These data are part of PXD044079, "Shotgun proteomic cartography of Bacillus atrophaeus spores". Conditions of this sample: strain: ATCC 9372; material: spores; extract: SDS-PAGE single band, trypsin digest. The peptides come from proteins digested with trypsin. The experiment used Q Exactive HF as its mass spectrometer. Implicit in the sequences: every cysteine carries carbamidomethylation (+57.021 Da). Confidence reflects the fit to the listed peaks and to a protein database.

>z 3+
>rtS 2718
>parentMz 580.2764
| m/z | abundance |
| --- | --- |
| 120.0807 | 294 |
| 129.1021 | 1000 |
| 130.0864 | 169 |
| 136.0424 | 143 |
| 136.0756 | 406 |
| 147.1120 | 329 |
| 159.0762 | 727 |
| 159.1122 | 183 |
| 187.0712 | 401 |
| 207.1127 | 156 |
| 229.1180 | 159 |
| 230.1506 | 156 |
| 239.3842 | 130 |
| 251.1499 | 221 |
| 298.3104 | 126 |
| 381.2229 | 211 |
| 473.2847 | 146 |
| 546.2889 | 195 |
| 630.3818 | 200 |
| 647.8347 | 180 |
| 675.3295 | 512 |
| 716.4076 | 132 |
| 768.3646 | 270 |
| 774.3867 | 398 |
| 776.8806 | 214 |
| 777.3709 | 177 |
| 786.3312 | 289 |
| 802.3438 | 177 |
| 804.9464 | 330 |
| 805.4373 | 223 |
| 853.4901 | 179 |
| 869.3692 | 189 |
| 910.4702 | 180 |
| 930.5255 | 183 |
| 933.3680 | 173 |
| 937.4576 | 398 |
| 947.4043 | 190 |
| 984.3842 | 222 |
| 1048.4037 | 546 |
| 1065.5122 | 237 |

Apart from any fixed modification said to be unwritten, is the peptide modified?
No, there is none to report.

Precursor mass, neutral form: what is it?
A neutral mass of 1737.807 Da follows from (m/z − 1.00728) × 3.

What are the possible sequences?
#1 DAEETKQYVENEGVK | 99%

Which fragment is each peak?
147.1120 is y1, 546.2889 is y5, 675.3295 is y6, 774.3867 is y7, 937.4576 is y8, 1065.5122 is y9, 647.8347 is y11²⁺, 776.8806 is y13²⁺, 187.0712 is b2, 802.3438 is b7, 129.1021 is y1-H2O, 130.0864 is y1-NH3, 768.3646 is y13-NH3²⁺, 947.4043 is b8-H2O, 159.0762 is a2, 229.1180 is int. VE, 230.1506 is int. TK, 136.0756 is imm. Y

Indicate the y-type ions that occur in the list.
y1, y5, y6, y7, y8, y9, y11 and y13.